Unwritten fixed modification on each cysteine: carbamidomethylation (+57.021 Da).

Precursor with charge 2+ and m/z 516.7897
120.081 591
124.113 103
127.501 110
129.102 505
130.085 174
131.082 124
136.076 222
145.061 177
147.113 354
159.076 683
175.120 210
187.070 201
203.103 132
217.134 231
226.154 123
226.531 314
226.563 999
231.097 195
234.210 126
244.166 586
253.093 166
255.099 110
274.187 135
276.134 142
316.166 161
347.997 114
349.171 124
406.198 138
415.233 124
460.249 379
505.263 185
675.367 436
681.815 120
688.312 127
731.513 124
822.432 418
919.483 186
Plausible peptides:
1. IPFAVVGSDK - 99%
Mods: none | Elemental formula: C48H77N11O14 | Error: -0.3 ppm | Backbone bonds with an ion: 7 of 9 | Measured neutral mass: 1031.565 Da
Assignments: 120.081 (immonium F); 129.102 (y1-H2O); 675.367 (y7); 822.432 (y8); 460.249 (y9(2+)); 147.113 (y1); 919.483 (y9); 505.263 (y5); 130.085 (y1-NH3); 316.166 (int PFA); 406.198 (y4); 415.233 (int PFAV); 349.171 (y3)

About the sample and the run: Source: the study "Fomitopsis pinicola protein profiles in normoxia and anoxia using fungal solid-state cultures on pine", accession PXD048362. Organism of origin: Fomitopsis pinicola. Digest: trypsin. Instrument | Orbitrap Exploris 480.